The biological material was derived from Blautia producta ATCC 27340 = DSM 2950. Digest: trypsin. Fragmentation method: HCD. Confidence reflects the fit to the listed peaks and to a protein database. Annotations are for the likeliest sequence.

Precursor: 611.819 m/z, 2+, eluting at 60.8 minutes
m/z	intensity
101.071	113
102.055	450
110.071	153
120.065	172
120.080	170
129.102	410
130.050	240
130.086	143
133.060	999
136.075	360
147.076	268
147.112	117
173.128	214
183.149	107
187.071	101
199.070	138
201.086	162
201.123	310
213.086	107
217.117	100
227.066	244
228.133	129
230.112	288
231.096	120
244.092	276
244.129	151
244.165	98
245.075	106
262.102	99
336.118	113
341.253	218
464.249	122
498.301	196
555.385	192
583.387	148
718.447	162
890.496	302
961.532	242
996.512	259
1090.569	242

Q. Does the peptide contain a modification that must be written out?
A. No modification to report.

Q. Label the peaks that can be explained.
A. 133.06 [y1] | 102.06 [imm. E] | 136.08 [imm. Y] | 890.50 [b8] | 244.09 [y2-H2O] | 961.53 [b9] | 1090.57 [b10] | 341.25 [b3] | 555.39 [b5] | 718.45 [b6] | 336.12 [internal-YGD] | 245.08 [y2-NH3] | 262.10 [y2]

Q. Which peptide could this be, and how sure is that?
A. KLVTLYGDAEN (confidence 99%)

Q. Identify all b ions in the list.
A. b3, b5, b6, b8, b9 and b10.

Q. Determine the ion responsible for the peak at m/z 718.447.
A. What appears at m/z 718.447 is b6, namely the first 6 residues (KLVTLY), charge 1+.

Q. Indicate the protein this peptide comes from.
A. Pyruvate:ferredoxin oxidoreductase (BLCOC_39330, A0ABZ0UHW5), residues 1166 to 1176; the same sequence is also encoded elsewhere (other genes: 1).

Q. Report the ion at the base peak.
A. The m/z 133.060 peak is y1, meaning the last residue (N), charge 1+.